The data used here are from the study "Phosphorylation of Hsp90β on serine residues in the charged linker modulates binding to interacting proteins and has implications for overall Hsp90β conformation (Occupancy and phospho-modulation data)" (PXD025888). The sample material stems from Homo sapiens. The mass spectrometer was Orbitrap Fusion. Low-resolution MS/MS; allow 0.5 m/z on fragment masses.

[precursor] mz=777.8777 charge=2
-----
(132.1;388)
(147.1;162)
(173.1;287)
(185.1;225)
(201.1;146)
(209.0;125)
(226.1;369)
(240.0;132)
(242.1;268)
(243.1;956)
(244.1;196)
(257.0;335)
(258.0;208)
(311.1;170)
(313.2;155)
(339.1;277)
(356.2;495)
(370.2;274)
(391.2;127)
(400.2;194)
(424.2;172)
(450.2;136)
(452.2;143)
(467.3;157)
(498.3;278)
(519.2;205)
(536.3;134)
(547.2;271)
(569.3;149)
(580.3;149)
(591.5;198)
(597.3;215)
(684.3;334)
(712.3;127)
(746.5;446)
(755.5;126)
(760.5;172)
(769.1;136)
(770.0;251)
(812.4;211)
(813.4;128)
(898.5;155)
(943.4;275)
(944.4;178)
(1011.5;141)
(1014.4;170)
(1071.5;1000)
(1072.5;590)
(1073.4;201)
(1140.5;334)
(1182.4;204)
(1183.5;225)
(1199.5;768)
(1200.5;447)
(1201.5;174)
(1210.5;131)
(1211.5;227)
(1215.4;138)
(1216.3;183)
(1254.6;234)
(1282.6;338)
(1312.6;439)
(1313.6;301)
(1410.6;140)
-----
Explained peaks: 185.1 -> y1 +R[+10.0083]; 313.2 -> y2 +Q; 400.2 -> y3 +S; 547.2 -> y4 +F; 684.3 -> y5 +H; 812.4 -> y6 +Q; 943.4 -> y7 +M; 1014.4 -> y8 +A; 1071.5 -> y9 +G; 536.3 -> y9^2; 1199.5 -> y10 +Q; 1312.6 -> y11 +L; 243.1 -> b2 +NQ; 356.2 -> b3 +L; 226.1 -> b2-17; 339.1 -> b3-17; 467.3 -> b4-17; 769.1 -> precursor-18^2; 813.4 -> y6 M+1; 944.4 -> y7 M+1; 1072.5 -> y9 M+1; 1200.5 -> y10 M+1; 1313.6 -> y11 M+1
Possible peptides:
- NQLQGAMQHFSQR[+10.0083], probability 0.99
Modifications: a heavy SILAC label on R13
Chemical formula: C58[13C]6H101N19[15N]4O20S
Calculated monoisotopic mass: 1553.7397 Da
Precursor error: +0.8 ppm
Organism: Homo sapiens
Observed mass: 1553.741 Da
Order taken from the database: N1-Q2